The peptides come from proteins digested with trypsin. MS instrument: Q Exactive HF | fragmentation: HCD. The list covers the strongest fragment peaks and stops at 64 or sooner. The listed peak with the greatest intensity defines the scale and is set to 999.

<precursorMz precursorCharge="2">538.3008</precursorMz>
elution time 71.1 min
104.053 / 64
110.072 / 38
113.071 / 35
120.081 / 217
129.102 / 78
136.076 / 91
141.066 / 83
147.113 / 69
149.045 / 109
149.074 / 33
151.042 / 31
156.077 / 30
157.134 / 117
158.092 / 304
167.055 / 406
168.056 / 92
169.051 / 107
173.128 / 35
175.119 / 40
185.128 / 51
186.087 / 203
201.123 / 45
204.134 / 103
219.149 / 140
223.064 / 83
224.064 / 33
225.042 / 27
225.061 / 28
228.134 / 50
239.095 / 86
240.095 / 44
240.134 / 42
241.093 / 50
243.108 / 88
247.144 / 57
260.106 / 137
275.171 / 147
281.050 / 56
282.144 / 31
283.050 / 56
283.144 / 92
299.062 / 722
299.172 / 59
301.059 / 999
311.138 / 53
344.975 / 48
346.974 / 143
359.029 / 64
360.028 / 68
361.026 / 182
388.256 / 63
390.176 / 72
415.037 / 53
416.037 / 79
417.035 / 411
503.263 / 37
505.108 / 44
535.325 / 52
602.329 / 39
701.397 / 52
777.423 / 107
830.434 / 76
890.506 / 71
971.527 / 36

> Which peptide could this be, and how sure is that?
NALNQFIAGK
Certainty: 0.99

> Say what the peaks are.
[(147.113, "y1"), (204.134, "y2"), (275.171, "y3"), (388.256, "y4"), (535.325, "y5"), (777.423, "y7"), (890.506, "y8"), (186.087, "b2"), (299.172, "b3"), (129.102, "y1-H2O"), (282.144, "b3-NH3"), (158.092, "a2"), (120.081, "imm(F)")]

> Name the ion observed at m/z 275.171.
m/z 275.171, ion y3, the last 3 residues (AGK), charge 1+.

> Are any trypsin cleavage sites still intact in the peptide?
Count: 0.

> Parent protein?
Uncharacterized protein (CHLRE_12g550400v5, A8IYH1), residues 35 to 44.

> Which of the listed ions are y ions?
y1, y2, y3, y4, y5, y7 and y8.